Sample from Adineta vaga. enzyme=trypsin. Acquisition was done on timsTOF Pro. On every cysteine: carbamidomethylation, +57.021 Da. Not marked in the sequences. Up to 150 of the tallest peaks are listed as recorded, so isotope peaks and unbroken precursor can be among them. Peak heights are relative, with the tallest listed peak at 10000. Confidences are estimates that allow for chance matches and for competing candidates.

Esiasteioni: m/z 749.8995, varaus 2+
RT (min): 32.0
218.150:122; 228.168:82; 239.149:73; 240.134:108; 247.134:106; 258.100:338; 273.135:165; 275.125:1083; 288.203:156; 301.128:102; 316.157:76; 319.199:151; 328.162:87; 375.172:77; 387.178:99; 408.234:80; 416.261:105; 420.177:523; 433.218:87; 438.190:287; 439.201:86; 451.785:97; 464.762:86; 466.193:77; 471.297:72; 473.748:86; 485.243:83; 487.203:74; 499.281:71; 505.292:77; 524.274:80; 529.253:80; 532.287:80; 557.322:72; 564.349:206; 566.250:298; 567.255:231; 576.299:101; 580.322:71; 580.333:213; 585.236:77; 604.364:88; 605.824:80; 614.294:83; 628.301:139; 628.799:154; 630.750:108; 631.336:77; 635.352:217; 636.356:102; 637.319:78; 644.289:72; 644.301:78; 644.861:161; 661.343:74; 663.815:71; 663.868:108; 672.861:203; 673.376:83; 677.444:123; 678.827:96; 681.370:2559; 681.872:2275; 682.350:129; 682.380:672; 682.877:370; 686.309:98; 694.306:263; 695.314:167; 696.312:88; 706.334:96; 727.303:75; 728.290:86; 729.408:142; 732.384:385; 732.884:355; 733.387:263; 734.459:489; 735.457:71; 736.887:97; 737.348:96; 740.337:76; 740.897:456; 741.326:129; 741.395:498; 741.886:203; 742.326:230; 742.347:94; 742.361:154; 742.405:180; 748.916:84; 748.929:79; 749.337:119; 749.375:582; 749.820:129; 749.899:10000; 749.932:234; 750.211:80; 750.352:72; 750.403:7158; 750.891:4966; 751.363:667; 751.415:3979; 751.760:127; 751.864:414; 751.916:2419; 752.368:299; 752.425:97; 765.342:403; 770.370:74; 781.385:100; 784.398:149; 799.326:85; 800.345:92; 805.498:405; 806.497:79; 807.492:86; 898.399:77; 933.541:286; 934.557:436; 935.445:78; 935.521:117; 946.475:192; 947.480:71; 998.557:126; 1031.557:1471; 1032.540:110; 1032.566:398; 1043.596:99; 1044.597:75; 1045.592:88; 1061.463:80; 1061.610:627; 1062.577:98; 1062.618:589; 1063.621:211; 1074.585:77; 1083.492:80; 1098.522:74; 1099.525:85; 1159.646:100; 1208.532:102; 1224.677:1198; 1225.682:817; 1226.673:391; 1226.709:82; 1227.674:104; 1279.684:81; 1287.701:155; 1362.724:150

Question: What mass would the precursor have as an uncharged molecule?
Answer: 1497.784 Da, i.e. (m/z − 1.00728) × 2.

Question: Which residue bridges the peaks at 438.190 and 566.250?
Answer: Peak-to-peak difference 128.060; matches glutamine (Q), residue mass 128.059.

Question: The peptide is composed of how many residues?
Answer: The peptide is 12 residues long.

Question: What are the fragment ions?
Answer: {"288.203": "y2", "564.349": "y4", "677.444": "y5", "734.459": "y6", "805.498": "y7", "933.541": "y8", "1061.610": "y9", "1224.677": "y10", "681.370": "y11^2", "275.125": "b2", "438.190": "b3", "566.250": "b4", "694.306": "b5", "765.342": "b6", "935.445": "b8", "1098.522": "b9", "672.861": "y11-NH3^2", "420.177": "b3-H2O", "247.134": "a2", "737.348": "a6", "740.897": "parent-H2O^2", "741.395": "parent-NH3^2", "749.899": "parent^2", "273.135": "internal HY-CO", "301.128": "internal HY", "328.162": "internal QQA", "567.255": "b4 iso1", "681.872": "y11^2 iso1", "682.380": "y11^2 iso2", "682.877": "y11^2 iso3", "695.314": "b5 iso1", "696.312": "b5 iso2", "735.457": "y6 iso1", "806.497": "y7 iso1", "1062.618": "y9 iso1", "1063.621": "y9 iso2", "1099.525": "b9 iso1", "1225.682": "y10 iso1"}

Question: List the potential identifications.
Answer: {"HHYQQAGLYLIR": 0.99}

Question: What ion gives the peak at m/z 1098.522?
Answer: That peak, m/z 1098.522, is b9: the first 9 residues (HHYQQAGLY), charge 1+.

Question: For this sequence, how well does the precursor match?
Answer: From the calculated m/z, 749.8993, an error of +0.2 ppm follows.

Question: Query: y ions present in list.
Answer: y2, y4, y5, y6, y7, y8, y9, y10 and y11.

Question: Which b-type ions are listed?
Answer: b2, b3, b4, b5, b6, b8 and b9.